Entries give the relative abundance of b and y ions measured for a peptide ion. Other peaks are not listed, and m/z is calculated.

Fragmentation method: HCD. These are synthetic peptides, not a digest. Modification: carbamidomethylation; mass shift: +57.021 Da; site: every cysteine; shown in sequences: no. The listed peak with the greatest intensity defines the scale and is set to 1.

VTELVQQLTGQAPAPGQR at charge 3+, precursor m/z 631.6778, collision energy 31
175.1190 <0.09> [y1]
201.1234 <0.22> [b2]
303.1775 <0.01> [y2]
313.1745 <0.15> [y6++]
330.1660 <0.08> [b3]
348.6930 <0.02> [y7++]
360.1990 <0.06> [y3]
441.2330 <0.03> [y9++]
443.2500 <0.19> [b4]
457.2518 <0.42> [y4]
528.2889 <0.06> [y5]
542.3184 <0.06> [b5]
625.3416 <1.00> [y6]
670.3770 <0.03> [b6]
696.3787 <0.10> [y7]
798.4356 <0.13> [b7]
824.4373 <0.05> [y8]
881.4588 <0.07> [y9]
982.5065 <0.12> [y10]
1012.5673 <0.03> [b9]
1069.5887 <0.05> [b10]
1095.5906 <0.02> [y11]
1223.6492 <0.07> [y12]
1268.6844 <0.04> [b12]

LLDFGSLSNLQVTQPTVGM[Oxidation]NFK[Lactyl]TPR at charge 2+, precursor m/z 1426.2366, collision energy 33
175.1190 <0.25> [y1]
227.1754 <0.14> [b2]
272.1717 <1.00> [y2]
342.2024 <0.34> [b3]
373.2194 <0.41> [y3]
546.2922 <0.14> [b5]
573.3355 <0.22> [y4]
633.3243 <0.15> [b6]
720.4039 <0.13> [y5]
746.4083 <0.11> [b7]
833.4404 <0.11> [b8]
834.4468 <0.23> [y6]
947.4833 <0.23> [b9]
1038.5037 <0.42> [y8]
1060.5674 <0.25> [b10]
1137.5721 <0.09> [y9]
1238.6198 <0.07> [y10]
1255.6390 <0.09> [y22++]
1335.6726 <0.98> [y11]
1463.7311 <0.14> [y12]
1564.7788 <0.24> [y13]
1663.8472 <0.13> [y14]
1791.9058 <0.10> [y15]

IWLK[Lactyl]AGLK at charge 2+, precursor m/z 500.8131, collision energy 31
147.1128 <0.16> [y1]
260.1969 <0.03> [y2]
300.1707 <0.31> [b2]
317.2183 <0.13> [y3]
351.2314 <0.01> [y6++]
388.2554 <0.25> [y4]
413.2547 <0.06> [b3]
444.2711 <0.04> [y7++]
588.3715 <0.27> [y5]
684.4079 <0.02> [b5]
701.4556 <1.00> [y6]
741.4294 <0.02> [b6]
854.5134 <0.01> [b7]
887.5349 <0.37> [y7]

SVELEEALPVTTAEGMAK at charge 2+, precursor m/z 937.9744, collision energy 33
147.1128 <0.05> [y1]
187.1077 <0.20> [b2]
218.1499 <0.02> [y2]
316.1503 <0.24> [b3]
349.1904 <0.02> [y3]
406.2119 <0.10> [y4]
429.2344 <0.07> [b4]
535.2545 <0.07> [y5]
558.2770 <0.05> [b5]
606.2916 <0.08> [y6]
687.3196 <0.02> [b6]
707.3392 <0.07> [y7]
758.3567 <0.07> [b7]
808.3869 <0.12> [y8]
907.4553 <0.03> [y9]
1004.5081 <1.00> [y10]
1117.5922 <0.24> [y11]
1188.6293 <0.16> [y12]
1317.6719 <0.10> [y13]
1446.7145 <0.09> [y14]
1559.7986 <0.03> [y15]
1688.8412 <0.01> [y16]

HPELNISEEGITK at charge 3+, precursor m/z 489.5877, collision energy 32
147.1128 <0.87> [y1]
235.1190 <0.38> [b2]
248.1605 <0.42> [y2]
296.1479 <0.03> [b5++]
352.6899 <0.02> [b6++]
361.2445 <0.02> [y3]
364.1616 <0.18> [b3]
382.1953 <0.04> [y7++]
396.2060 <0.08> [b7++]
418.2660 <0.34> [y4]
460.7273 <0.01> [b8++]
477.2456 <0.25> [b4]
547.3086 <0.43> [y5]
552.3008 <0.02> [y10++]
553.7593 <0.02> [b10++]
591.2885 <1.00> [b5]
610.3013 <0.01> [b11++]
616.8221 <0.01> [y11++]
665.3484 <0.01> [y12++]
676.3512 <0.61> [y6]
704.3726 <0.24> [b6]
763.3832 <0.62> [y7]
791.4046 <0.01> [b7]
876.4673 <0.01> [y8]
920.4472 <0.01> [b8]
1106.5112 <0.01> [b10]

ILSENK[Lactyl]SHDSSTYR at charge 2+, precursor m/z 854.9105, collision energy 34
175.1190 <0.24> [y1]
227.1754 <0.19> [b2]
314.2074 <0.09> [b3]
338.1823 <0.07> [y2]
433.1936 <0.07> [y7++]
613.2940 <0.51> [y5]
633.7891 <0.15> [y10++]
698.3104 <0.12> [y11++]
728.3210 <0.33> [y6]
741.8264 <0.46> [y12++]
798.3685 <0.18> [y13++]
865.3799 <0.46> [y7]
952.4119 <1.00> [y8]
1096.5270 <0.06> [b9]
1152.5280 <0.25> [y9]
1266.5709 <0.21> [y10]
1395.6135 <0.13> [y11]
1482.6455 <0.51> [y12]

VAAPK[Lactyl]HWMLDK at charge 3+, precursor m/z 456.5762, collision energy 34
147.1128 <0.49> [y1]
171.1128 <0.77> [b2]
242.1499 <0.06> [b3]
262.1397 <0.70> [y2]
339.2027 <0.02> [b4]
346.6754 <0.03> [y5++]
375.2238 <0.35> [y3]
415.2049 <0.08> [y6++]
506.2643 <0.37> [y4]
515.2629 <0.13> [y7++]
563.7893 <1.00> [y8++]
599.3079 <0.19> [y9++]
634.8264 <0.02> [y10++]
692.3436 <0.52> [y5]
829.4025 <0.65> [y6]
1029.5186 <0.27> [y7]
1126.5714 <0.32> [y8]

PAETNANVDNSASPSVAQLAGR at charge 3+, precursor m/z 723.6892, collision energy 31
169.0972 <0.15> [b2]
175.1190 <0.11> [y1]
232.1404 <0.14> [y2]
298.1397 <0.18> [b3]
303.1775 <0.16> [y3]
357.7165 <0.01> [y7++]
399.1874 <0.17> [b4]
416.2616 <0.13> [y4]
449.7589 <0.54> [y9++]
493.2749 <0.10> [y10++]
513.2303 <0.12> [b5]
528.7935 <0.01> [y11++]
544.3202 <0.22> [y5]
584.2675 <0.15> [b6]
615.3573 <0.41> [y6]
629.3309 <0.02> [y13++]
698.3104 <0.20> [b7]
714.4257 <0.27> [y7]
797.3788 <0.25> [b8]
801.4577 <0.21> [y8]
898.5105 <1.00> [y9]
912.4058 <0.13> [b9]
985.5425 <0.42> [y10]
1026.4487 <0.06> [b10]
1056.5796 <0.11> [y11]
1113.4807 <0.05> [b11]
1143.6117 <0.04> [y12]
1184.5178 <0.01> [b12]
1257.6545 <0.02> [y13]
1271.5498 <0.03> [b13]
1372.6815 <0.01> [y14]

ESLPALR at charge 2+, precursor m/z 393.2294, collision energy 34
175.1190 <0.42> [y1]
217.0819 <0.06> [b2]
228.6501 <0.34> [y4++]
288.2030 <0.12> [y2]
330.1660 <0.05> [b3]
359.2401 <0.30> [y3]
456.2929 <1.00> [y4]
569.3770 <0.07> [y5]
656.4090 <0.06> [y6]